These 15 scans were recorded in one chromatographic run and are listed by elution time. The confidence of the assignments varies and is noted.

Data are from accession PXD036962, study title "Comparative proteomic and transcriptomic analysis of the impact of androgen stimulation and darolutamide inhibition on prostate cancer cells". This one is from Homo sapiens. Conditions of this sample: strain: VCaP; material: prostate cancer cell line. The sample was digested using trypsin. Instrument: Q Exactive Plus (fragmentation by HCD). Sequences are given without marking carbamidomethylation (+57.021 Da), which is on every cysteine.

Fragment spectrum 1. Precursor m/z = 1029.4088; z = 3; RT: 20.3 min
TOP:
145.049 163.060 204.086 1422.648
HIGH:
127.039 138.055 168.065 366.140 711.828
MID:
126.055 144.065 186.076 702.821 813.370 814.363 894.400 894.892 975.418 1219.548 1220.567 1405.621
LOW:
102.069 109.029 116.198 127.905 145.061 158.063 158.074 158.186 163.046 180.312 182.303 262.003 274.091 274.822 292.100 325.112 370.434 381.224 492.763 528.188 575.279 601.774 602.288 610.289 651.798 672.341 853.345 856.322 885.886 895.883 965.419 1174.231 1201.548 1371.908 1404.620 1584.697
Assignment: none found
Neutral mass: 3085.205 Da

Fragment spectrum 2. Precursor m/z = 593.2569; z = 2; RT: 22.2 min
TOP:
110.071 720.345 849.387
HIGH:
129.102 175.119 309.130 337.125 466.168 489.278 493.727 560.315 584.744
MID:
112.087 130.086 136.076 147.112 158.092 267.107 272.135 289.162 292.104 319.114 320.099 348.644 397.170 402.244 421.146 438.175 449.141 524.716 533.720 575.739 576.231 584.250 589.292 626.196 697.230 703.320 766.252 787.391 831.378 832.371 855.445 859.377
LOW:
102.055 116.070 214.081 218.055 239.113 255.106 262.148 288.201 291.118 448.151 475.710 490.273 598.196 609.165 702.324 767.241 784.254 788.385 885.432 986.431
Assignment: no peptide assigned
Neutral mass: 1184.499 Da

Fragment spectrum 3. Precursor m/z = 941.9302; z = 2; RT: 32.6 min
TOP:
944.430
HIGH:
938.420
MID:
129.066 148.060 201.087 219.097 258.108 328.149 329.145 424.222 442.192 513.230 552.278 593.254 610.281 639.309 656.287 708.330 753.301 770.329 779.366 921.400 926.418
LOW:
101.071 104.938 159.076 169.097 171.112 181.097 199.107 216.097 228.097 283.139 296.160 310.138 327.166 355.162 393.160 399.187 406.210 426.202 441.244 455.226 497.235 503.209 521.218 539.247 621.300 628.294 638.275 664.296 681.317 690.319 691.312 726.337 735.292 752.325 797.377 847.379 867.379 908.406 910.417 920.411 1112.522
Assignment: unidentified
Neutral mass: 1881.846 Da

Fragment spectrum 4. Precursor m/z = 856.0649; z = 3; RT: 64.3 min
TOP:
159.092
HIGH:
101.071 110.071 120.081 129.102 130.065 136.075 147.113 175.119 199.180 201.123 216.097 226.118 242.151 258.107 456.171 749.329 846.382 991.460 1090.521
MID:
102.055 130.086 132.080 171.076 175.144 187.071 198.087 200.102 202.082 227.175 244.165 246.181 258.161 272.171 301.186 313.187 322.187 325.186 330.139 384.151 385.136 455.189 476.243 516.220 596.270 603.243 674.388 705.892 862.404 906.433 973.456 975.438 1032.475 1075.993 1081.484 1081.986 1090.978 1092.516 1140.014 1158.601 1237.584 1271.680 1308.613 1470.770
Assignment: not identified
Neutral mass: 2565.173 Da

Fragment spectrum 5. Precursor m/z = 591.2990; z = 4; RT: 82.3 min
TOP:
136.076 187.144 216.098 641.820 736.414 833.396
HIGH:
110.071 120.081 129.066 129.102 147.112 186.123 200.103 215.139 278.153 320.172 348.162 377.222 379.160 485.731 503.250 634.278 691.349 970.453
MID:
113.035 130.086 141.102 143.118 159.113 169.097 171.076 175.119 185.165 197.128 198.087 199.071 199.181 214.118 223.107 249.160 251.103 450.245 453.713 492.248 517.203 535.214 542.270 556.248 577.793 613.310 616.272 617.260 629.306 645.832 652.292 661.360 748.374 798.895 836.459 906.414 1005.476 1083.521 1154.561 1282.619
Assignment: no peptide assigned
Neutral mass: 2361.167 Da

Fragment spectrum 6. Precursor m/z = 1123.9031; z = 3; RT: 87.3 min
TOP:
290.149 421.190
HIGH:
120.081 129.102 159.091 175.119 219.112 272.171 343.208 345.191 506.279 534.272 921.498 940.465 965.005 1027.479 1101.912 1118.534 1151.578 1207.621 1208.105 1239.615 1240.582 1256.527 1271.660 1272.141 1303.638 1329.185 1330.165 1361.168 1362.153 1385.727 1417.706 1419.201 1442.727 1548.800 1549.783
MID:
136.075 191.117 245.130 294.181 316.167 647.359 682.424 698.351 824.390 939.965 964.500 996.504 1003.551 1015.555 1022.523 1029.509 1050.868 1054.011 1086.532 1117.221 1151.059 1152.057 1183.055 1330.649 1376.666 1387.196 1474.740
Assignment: none found
Neutral mass: 3368.687 Da

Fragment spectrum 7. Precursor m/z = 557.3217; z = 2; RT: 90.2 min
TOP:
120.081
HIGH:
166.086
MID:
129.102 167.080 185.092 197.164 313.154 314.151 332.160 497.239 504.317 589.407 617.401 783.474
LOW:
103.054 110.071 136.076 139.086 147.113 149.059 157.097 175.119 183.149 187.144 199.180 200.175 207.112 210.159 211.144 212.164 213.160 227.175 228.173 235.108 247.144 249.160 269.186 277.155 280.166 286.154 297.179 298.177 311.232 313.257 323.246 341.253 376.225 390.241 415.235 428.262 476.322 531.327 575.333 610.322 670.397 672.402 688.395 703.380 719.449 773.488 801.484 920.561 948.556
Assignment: none found
Neutral mass: 1112.629 Da

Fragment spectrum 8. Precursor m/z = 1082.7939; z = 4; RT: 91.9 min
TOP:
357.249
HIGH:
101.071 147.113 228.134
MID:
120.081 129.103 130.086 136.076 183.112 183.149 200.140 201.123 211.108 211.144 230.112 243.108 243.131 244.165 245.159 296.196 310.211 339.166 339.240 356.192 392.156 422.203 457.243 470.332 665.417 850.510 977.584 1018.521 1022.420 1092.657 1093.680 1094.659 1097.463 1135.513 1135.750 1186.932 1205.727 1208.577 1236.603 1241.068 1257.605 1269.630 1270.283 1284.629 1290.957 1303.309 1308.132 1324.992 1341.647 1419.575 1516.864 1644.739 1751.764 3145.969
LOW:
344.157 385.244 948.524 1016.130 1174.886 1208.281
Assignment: no peptide assigned
Neutral mass: 4327.146 Da

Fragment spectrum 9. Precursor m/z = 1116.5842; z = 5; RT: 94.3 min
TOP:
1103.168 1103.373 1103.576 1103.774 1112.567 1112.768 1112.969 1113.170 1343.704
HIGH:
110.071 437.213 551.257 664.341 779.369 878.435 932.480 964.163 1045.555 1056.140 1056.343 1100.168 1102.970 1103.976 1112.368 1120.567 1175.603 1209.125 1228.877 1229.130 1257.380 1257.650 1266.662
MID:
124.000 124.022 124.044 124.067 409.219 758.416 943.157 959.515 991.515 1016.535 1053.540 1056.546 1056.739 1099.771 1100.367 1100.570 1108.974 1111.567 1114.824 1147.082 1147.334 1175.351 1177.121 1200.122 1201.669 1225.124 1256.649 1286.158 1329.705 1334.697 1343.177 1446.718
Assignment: unknown
Neutral mass: 5577.885 Da

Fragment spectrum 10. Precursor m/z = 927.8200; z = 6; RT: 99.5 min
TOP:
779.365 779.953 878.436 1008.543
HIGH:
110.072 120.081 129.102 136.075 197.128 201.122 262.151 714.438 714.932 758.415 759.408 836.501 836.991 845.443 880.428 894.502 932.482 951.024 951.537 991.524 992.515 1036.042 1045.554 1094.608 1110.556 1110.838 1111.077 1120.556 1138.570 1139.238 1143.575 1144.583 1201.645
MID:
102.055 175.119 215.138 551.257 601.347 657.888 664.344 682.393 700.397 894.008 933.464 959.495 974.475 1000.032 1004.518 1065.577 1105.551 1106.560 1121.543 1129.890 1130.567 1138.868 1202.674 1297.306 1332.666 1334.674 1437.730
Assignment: unknown
Neutral mass: 5560.876 Da

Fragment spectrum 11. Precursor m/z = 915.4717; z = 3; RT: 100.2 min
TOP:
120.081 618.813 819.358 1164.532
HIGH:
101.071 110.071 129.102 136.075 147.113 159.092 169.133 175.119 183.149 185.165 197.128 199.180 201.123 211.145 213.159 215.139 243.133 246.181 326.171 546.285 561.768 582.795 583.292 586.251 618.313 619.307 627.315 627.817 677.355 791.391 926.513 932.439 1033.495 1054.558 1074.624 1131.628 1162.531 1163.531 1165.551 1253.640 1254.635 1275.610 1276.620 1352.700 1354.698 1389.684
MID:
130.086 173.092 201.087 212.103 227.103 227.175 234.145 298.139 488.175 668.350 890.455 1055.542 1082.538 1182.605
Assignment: none found
Neutral mass: 2743.393 Da

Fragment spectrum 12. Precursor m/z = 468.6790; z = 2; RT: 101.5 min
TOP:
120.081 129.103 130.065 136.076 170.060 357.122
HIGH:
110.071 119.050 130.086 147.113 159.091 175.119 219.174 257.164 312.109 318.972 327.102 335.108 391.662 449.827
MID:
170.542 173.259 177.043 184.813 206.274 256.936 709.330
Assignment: no confident match
Neutral mass: 935.343 Da

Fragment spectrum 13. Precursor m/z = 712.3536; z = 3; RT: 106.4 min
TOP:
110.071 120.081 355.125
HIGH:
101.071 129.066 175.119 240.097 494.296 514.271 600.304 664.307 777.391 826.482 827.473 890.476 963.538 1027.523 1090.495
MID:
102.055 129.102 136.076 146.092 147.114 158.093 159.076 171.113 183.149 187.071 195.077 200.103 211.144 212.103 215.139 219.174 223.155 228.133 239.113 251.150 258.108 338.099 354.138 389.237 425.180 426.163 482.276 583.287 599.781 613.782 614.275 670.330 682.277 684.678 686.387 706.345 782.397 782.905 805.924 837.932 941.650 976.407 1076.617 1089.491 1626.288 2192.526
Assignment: no reliable match
Neutral mass: 2134.039 Da

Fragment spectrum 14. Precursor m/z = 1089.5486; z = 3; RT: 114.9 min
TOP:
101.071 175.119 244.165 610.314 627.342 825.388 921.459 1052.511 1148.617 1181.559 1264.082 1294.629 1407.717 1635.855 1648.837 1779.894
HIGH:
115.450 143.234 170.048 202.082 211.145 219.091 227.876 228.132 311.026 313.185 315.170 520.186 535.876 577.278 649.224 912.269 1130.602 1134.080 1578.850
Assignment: ALQSNIIPFCDEVMQLLLENLGNENVHR, fairly confident, 90%
Precursor error: +0.5 ppm
Matched intensity: 52%
Backbone bonds with an ion: 11 of 27
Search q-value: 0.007
From protein: Importin subunit beta-1 (KPNB1, Q14974)
Species: Homo sapiens
Neutral mass: 3265.624 Da
Identified fragments:
immonium Q 101.071
y1 175.119
b3 313.185
b6-NH3 610.314
b6 627.342
int(PFCDE) 649.224
y7 825.388
y8-NH3 921.459
y9 1052.511
y10 1181.559
y21(2+) 1264.082
y11 1294.629
y12 1407.717
y14 1648.837
y15 1779.894

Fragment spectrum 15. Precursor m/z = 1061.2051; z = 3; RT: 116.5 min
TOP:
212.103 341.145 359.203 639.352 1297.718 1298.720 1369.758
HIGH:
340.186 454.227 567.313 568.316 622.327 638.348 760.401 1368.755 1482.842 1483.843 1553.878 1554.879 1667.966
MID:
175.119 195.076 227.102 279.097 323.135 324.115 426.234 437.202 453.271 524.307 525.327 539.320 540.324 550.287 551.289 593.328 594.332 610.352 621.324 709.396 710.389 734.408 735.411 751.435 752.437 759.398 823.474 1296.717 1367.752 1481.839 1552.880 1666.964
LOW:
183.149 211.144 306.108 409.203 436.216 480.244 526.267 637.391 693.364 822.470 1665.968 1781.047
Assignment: unidentified
Neutral mass: 3180.593 Da